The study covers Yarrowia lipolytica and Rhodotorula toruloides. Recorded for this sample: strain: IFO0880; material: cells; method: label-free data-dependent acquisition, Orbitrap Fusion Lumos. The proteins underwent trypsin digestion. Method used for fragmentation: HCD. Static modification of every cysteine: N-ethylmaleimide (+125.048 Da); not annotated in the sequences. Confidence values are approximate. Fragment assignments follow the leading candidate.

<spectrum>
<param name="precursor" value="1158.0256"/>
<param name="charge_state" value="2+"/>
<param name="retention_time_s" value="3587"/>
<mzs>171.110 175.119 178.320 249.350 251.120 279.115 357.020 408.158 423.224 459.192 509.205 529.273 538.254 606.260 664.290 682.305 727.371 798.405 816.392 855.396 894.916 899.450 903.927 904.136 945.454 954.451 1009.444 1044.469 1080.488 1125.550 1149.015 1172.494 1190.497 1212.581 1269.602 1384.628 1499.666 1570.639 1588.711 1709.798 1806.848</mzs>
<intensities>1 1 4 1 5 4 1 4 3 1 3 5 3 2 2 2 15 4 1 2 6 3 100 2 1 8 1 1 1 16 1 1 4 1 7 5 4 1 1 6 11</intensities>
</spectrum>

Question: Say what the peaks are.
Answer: y1 +R (175.119); y4 +PQE (529.273); y6 +PT (727.371); y7 +A (798.405); y8 +T (899.450); y10 +PE (1125.550); y11 +S (1212.581); y12 +G (1269.602); y13 +D (1384.628); y14 +D (1499.666); y16 +PL (1709.798); y16++ (855.396); y17 +P (1806.848); y17++ (903.927); y18++ +T (954.451); b2 +MF (279.115); b3 +E (408.158); b4 +T (509.205); b5 +P (606.260); b7 +PL (816.392); b11 (1190.497); y17-H2O++ (894.916); y18-H2O++ (945.454); b11-H2O (1172.494); a2 (251.120); precursor-H2O++ (1149.015); internal-PPLD (423.224)

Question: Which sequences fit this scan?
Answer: MFETPPLDDGSPETAPTPQER (99%)